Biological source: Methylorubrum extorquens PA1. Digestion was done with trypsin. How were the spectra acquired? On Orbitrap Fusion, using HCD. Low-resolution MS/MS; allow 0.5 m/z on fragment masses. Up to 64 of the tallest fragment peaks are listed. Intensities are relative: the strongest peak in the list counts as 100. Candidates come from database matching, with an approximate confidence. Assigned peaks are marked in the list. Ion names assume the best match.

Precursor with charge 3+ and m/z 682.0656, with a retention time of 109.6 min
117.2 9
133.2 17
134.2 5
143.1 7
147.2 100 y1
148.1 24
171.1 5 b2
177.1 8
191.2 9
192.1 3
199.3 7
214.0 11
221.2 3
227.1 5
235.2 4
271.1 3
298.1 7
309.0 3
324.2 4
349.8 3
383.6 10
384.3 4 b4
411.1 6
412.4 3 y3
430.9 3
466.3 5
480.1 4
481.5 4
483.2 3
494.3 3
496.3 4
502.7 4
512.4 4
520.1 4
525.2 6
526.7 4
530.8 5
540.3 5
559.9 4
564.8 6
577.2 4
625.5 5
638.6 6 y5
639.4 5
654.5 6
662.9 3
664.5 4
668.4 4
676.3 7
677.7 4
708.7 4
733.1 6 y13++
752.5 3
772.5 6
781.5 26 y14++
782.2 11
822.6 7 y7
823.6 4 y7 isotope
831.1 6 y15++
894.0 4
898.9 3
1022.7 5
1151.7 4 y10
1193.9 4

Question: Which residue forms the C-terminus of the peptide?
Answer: Lysine, written K.

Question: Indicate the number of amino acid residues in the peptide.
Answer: Peptide length = 19 residues.

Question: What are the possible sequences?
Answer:
1. GLVNVPEAIETVLALIQHK, 0.99

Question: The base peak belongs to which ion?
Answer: m/z 147.2 is due to y1, that is, the last residue (K), charge 1+.

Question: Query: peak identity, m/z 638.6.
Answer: m/z 638.6 is y5: the last 5 residues (LIQHK), charge 1+.

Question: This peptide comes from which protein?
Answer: histidine kinase (KEC54_15900, A0A1P8QT96), residues 429 to 447.

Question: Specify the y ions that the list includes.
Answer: y1, y3, y5, y7, y10, y13, y14 and y15.